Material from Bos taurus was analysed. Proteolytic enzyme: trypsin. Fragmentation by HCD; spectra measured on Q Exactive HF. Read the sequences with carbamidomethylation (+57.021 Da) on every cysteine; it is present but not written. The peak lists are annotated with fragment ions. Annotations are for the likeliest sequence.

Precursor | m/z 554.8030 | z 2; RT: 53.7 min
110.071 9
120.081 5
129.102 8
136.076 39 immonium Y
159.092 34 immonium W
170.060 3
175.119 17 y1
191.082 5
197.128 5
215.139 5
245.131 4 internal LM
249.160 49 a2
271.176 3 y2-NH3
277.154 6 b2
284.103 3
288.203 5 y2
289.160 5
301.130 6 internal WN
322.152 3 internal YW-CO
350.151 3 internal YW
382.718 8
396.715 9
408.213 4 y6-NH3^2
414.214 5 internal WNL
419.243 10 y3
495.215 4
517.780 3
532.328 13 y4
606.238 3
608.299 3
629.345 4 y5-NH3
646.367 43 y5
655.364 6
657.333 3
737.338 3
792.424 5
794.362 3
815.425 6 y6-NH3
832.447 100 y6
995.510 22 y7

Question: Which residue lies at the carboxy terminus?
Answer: Arginine, i.e. R.

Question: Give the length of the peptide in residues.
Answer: Residue count: 8.

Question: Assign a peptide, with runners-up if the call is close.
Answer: LYWNLMLR (high, 99%)

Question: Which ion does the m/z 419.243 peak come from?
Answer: m/z 419.243 is y3: the last 3 residues (MLR), charge 1+.

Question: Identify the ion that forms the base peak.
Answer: The peak at m/z 832.447 is assigned to y6, which represents the last 6 residues (WNLMLR), charge 1+.

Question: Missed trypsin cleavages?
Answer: The peptide contains none.

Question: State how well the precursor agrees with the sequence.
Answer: The expected m/z is 554.8022, making the error +1.4 ppm.